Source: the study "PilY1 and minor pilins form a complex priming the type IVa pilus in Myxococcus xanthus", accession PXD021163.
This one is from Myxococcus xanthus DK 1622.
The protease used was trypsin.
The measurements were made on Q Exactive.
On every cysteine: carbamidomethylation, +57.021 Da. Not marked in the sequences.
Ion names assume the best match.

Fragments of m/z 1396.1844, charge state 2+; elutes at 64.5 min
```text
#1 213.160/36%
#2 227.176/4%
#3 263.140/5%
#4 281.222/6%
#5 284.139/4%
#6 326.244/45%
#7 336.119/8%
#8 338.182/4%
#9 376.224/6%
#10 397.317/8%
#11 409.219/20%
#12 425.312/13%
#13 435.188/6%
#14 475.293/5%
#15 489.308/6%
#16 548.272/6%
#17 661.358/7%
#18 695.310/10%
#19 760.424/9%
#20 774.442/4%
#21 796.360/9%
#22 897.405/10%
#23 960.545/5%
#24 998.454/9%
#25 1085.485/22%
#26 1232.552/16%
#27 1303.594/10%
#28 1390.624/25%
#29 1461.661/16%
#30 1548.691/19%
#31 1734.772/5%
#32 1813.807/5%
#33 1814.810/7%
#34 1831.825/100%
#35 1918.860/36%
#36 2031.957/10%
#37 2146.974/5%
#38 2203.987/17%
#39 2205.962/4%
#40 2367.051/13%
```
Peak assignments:
- 338.18: y2+ +YR
- 409.22: y3+ +A
- 695.31: y6+ +GND
- 796.36: y7+ +T
- 897.41: y8+ +T
- 998.45: y9+ +T
- 1085.49: y10+ +S
- 1232.55: y11+ +F
- 1303.59: y12+ +A
- 1390.62: y13+ +S
- 1461.66: y14+ +A
- 1548.69: y15+ +S
- 1734.77: y16+ +W
- 1831.83: y17+ +P
- 1918.86: y18+ +S
- 2031.96: y19+ +L
- 2146.97: y20+ +D
- 2203.99: y21+ +G
- 2367.05: y22+ +Y
- 213.16: b2+ +VL
- 326.24: b3+ +L
- 425.31: b4+ +V
- 760.42: b7+ +YGD
- 960.55: b9+ +LS
- 1813.81: y17-H2O+
- 1814.81: y17-NH3+
- 397.32: a4+
- 227.18: internal-LL
- 263.14: internal-VY
- 284.14: internal-PW
- 336.12: internal-YGD
- 376.22: internal-LVY
- 435.19: internal-VYGD
- 489.31: internal-LLVY
Potential peptides:
1. VLLVYGDLSPWSASAFSTTTGNDAYR 0.99
Modified residues: none
Bond coverage: 21 of 25
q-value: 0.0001
Species: Myxococcus xanthus
Neutral mass: 2790.354 Da